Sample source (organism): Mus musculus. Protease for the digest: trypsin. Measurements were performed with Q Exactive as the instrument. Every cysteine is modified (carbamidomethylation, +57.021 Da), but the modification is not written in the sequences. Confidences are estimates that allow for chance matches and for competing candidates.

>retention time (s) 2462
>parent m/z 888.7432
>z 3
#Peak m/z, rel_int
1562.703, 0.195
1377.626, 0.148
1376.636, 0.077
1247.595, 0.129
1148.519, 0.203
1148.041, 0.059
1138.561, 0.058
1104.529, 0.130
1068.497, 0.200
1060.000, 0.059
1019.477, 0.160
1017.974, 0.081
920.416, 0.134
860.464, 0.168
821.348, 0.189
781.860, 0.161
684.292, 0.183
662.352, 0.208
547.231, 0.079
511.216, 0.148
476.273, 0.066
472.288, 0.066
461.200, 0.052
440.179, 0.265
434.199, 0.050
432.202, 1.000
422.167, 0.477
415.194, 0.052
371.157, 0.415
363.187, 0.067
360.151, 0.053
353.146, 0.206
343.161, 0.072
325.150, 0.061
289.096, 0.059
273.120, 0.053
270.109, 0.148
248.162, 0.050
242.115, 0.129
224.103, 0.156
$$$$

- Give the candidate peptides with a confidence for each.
  [Gln->pyro-Glu]-QSATSATSSNALWEVEVVHHDPCR
Estimated confidence: very high
Close rivals: nothing close

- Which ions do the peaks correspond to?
  a3 242.115, b3 270.109, internal-SNA 273.120, a4 343.161, b4-H2O 353.146, internal-SSNA 360.151, b4 371.157, y3 432.202, b5-H2O 440.179, b6-H2O 511.216, y4 547.231, y5 684.292, y12++ 781.860, y6 821.348, y7 920.416, y17++ 1017.974, y8 1019.477, y18-NH3++ 1060.000, y18++ 1068.497, y9 1148.519, y10 1247.595, y11 1376.636, y12 1562.703

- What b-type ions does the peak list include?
  b3 and b4.

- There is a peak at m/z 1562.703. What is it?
  The m/z 1562.703 peak is y12, meaning the last 12 residues (WEVEVVHHDPCR), charge 1+.

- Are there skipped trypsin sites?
  Zero.